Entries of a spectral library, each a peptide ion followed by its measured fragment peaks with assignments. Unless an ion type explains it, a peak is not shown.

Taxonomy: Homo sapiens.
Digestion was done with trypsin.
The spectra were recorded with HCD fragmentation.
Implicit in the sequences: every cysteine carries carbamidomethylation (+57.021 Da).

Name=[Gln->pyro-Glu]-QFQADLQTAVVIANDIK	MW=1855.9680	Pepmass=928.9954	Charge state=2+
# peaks
#1 120.082 [3] "imm(F)"
#2 130.086 [2] "y1-17"
#3 147.113 [9] "y1"
#4 230.078 [3] "internal-ND"
#5 231.114 [10] "a2"
#6 242.150 [3] "internal-LQ"
#7 259.109 [12] "b2"
#8 260.197 [11] "y2"
#9 276.134 [3] "internal-FQ"
#10 300.157 [2] "internal-ADL"
#11 301.116 [5] "internal-AND"
#12 315.131 [18] "internal-QAD"
#13 357.179 [2] "internal-DLQ"
#14 359.172 [4] "a3"
#15 375.224 [4] "y3"
#16 387.167 [100] "b3"
#17 414.199 [8] "internal-IAND"
#18 428.213 [3] "internal-QADL"
#19 458.207 [33] "b4"
#20 489.268 [14] "y4"
#21 556.201 [3] "b5-17"
#22 560.307 [35] "y5"
#23 573.233 [81] "b5"
#24 658.321 [3] "a6"
#25 673.393 [33] "y6"
#26 686.318 [21] "b6"
#27 772.454 [31] "y7"
#28 871.531 [24] "y8"
#29 897.419 [15] "b8-18"
#30 915.425 [9] "b8"
#31 942.571 [19] "y9"
#32 968.450 [17] "b9-18"
#33 1043.612 [39] "y10"
#34 1153.651 [3] "y11-18"
#35 1154.651 [13] "y11-17"
#36 1171.680 [24] "y11"
#37 1284.750 [14] "y12"
#38 1399.795 [4] "y13"
#39 1470.816 [3] "y14"
Confidence: near certain, 99%

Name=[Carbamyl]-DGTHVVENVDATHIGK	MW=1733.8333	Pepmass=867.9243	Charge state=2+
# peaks
#1 110.071 [100] "imm(H)"
#2 204.135 [17] "y2"
#3 209.140 [12] "internal-HV-28"
#4 223.156 [9] "internal-HI-28"
#5 237.135 [12] "internal-HV"
#6 239.114 [8] "internal-TH"
#7 251.150 [14] "internal-HI"
#8 296.136 [14] "internal-GTH"
#9 310.151 [8] "internal-ATH"
#10 317.219 [24] "y3"
#11 395.204 [10] "internal-GTHV"
#12 425.177 [5] "internal-DATH"
#13 426.174 [20] "a4"
#14 436.158 [23] "b4-18"
#15 454.168 [86] "b4"
#16 454.277 [37] "y4"
#17 525.242 [11] "a5"
#18 553.237 [46] "b5"
#19 555.326 [16] "y5"
#20 626.362 [16] "y6"
#21 652.305 [20] "b6"
#22 700.815 [6] "b13-18^2"
#23 701.311 [7] "b13-17^2"
#24 709.872 [9] "y13^2"
#25 741.389 [14] "y7"
#26 781.349 [11] "b7"
#27 788.906 [6] "y15^2"
#28 895.388 [6] "b8"
#29 954.500 [13] "y9"
#30 994.459 [8] "b9"
#31 1083.543 [24] "y10"
#32 1109.488 [8] "b10"
#33 1164.598 [7] "y11-18"
#34 1180.519 [6] "b11"
#35 1182.612 [51] "y11"
#36 1263.559 [15] "b12-18"
#37 1281.669 [21] "y12"
Confidence: near certain, 99%

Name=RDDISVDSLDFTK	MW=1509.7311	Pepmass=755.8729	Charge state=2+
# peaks
#1 120.081 [32] "imm(F)"
#2 129.103 [19] "y1-18"
#3 130.087 [15] "y1-17"
#4 147.113 [30] "y1"
#5 201.123 [3] "internal-IS"
#6 221.128 [3] "internal-FT-28"
#7 230.151 [10] "y2-18"
#8 248.161 [48] "y2"
#9 249.124 [5] "internal-FT"
#10 263.103 [3] "internal-DF"
#11 272.136 [7] "b2"
#12 316.150 [6] "internal-DIS"
#13 370.136 [3] "b3-17"
#14 377.218 [3] "y3-18"
#15 387.163 [32] "b3"
#16 395.230 [39] "y3"
#17 431.179 [7] "internal-DDIS"
#18 435.702 [3] "b8-18^2"
#19 492.244 [5] "y4-18"
#20 500.247 [11] "b4"
#21 510.257 [14] "y4"
#22 558.765 [3] "b10^2"
#23 587.278 [8] "b5"
#24 623.340 [3] "y5"
#25 658.351 [6] "a6"
#26 682.819 [6] "b12^2"
#27 686.348 [16] "b6"
#28 710.373 [27] "y6"
#29 746.869 [24] "precursor-18^2"
#30 747.366 [40] "precursor-17^2"
#31 784.351 [5] "b7-17"
#32 801.375 [56] "b7"
#33 825.401 [7] "y7"
#34 870.398 [7] "b8-18"
#35 888.406 [19] "b8"
#36 973.499 [10] "a9"
#37 1001.491 [16] "b9"
#38 1011.506 [5] "y9"
#39 1099.492 [6] "b10-17"
#40 1116.519 [100] "b10"
#41 1124.587 [13] "y10"
#42 1235.593 [4] "a11"
#43 1239.605 [3] "y11"
#44 1263.587 [27] "b11"
#45 1336.643 [6] "a12"
#46 1346.622 [6] "b12-18"
#47 1347.630 [6] "b12-18+i"
#48 1364.638 [13] "b12"
Confidence: near certain, 99%